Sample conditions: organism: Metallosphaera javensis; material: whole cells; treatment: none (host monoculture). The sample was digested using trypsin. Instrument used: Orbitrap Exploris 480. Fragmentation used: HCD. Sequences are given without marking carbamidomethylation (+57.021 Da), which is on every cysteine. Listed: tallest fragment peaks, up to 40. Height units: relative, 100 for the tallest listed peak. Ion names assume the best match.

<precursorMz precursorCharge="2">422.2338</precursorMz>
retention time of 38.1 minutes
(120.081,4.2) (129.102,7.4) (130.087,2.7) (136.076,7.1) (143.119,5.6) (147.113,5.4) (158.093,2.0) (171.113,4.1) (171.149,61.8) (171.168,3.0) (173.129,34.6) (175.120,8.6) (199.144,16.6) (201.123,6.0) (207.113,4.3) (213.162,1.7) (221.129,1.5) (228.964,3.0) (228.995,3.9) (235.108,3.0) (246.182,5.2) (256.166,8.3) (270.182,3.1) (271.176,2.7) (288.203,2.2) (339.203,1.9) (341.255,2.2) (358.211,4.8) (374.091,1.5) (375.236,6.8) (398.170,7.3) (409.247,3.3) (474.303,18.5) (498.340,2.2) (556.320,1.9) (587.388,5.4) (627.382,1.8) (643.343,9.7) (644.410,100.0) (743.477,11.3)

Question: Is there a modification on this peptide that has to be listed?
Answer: Negative.

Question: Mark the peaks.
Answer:
120.081: imm(F)
129.102: y1-18
130.087: y1-17
136.076: imm(Y)
147.113: y1
173.129: a2
201.123: b2
246.182: y2
398.170: int. SFY
409.247: y3
556.320: y4
643.343: y5

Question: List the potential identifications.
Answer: SLSFYVK (prob. 98%)

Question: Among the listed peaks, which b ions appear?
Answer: b2.